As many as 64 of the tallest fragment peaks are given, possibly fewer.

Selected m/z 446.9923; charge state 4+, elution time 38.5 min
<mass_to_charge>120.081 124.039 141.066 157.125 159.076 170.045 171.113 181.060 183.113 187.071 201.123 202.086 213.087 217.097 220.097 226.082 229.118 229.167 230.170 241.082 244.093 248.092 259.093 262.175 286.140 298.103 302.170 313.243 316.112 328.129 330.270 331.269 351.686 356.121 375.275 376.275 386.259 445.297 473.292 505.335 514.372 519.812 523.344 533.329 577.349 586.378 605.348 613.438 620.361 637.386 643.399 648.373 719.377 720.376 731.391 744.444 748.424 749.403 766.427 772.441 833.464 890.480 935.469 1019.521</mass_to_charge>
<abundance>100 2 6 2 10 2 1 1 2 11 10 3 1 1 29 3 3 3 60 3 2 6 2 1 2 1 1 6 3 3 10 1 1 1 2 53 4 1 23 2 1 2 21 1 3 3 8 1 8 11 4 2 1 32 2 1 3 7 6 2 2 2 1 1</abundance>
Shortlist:
  [TMT6plex]-FK[Succinyl]DLGEENFK[TMT6plex] (prob. 0.90)
Modifications: a TMT 6/10/11-plex tag on the N-terminus, succinylation on K2 and a TMT 6/10/11-plex tag on K10
Elemental formula: C76[13C]8H127N15[15N]2O25
Intensity explained: 74%
Bond coverage: 8 of 9
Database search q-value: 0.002
From protein: Albumin (ALB, P02768)
Observed mass: 1783.940 Da
Peak identities:
- y(1), 376.275
- y(2), 523.344
- y(2) 2+, 262.175
- y(3), 637.386
- y(4), 766.427
- b(2), 605.348
- b(3), 720.376
- b(4), 833.464
- b(5), 890.480
- b(6), 1019.521
- y(2)-H2O, 505.335
- y(3)-NH3, 620.361
- y(4)-H2O, 748.424
- y(4)-NH3, 749.403
- y(6)-NH3, 935.469
- b(3)-H2O 2+, 351.686
- a(2), 577.349
- internal-GE-CO, 159.076
- internal-LG, 171.113
- internal-GE, 187.071
- internal-DL-CO, 201.123
- internal-EN-H2O, 226.082
- internal-DL, 229.118
- internal-EE-H2O, 241.082
- internal-EN, 244.093
- internal-EE, 259.093
- internal-DLG, 286.140
- internal-GEE-H2O, 298.103
- internal-GEE, 316.112
- imm F, 120.081
- tag ion, 230.170

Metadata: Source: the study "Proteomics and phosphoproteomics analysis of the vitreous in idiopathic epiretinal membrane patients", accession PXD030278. This sample is of Homo sapiens origin. The peptides come from proteins digested with trypsin. Mass spectrometer: Orbitrap Exploris 480. Fragmentation method: HCD.